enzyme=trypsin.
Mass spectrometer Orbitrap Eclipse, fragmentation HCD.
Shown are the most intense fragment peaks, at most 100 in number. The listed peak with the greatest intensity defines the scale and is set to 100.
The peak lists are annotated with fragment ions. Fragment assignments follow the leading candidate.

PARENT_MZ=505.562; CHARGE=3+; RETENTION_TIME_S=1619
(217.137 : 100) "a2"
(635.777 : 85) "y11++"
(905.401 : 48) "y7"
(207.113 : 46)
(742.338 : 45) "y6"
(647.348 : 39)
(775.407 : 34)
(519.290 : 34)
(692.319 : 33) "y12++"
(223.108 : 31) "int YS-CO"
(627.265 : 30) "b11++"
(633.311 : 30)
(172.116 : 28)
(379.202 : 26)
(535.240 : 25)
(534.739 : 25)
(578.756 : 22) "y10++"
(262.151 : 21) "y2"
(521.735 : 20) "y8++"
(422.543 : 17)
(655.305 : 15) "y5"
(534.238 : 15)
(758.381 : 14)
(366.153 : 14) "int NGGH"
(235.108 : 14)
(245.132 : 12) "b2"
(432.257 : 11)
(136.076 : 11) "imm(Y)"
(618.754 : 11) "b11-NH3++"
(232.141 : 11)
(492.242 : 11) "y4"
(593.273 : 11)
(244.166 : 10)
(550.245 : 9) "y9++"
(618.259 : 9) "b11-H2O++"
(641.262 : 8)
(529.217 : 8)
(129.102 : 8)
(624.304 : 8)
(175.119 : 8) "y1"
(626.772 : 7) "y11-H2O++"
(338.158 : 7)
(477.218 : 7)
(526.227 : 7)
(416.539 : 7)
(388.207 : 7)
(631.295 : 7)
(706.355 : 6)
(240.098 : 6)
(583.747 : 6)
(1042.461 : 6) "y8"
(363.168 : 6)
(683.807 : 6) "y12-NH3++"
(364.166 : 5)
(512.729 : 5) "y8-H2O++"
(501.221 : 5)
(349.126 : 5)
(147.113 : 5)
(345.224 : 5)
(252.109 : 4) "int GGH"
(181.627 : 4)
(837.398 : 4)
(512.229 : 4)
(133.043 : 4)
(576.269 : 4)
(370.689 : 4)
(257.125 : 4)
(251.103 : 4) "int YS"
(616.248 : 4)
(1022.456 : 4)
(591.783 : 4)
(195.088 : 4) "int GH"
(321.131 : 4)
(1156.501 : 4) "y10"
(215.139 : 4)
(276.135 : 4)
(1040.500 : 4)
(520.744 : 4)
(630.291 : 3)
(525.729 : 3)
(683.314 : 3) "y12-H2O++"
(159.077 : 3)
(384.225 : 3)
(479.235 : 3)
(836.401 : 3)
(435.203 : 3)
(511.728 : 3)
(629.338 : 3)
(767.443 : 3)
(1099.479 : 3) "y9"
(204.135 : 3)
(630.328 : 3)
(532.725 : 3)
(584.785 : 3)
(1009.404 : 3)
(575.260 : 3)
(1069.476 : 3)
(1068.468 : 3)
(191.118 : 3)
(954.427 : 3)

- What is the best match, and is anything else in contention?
  1. MINGGHYSYTESR, 0.99
Probably co-isolated: SFQQSSLGR, charge 2, m/z 505.26; its peaks: y2 at 232.141, b2 at 235.108, y3 at 345.224, b3 at 363.168, y4 at 432.257, y5 at 519.290, y6 at 647.348, y7 at 775.407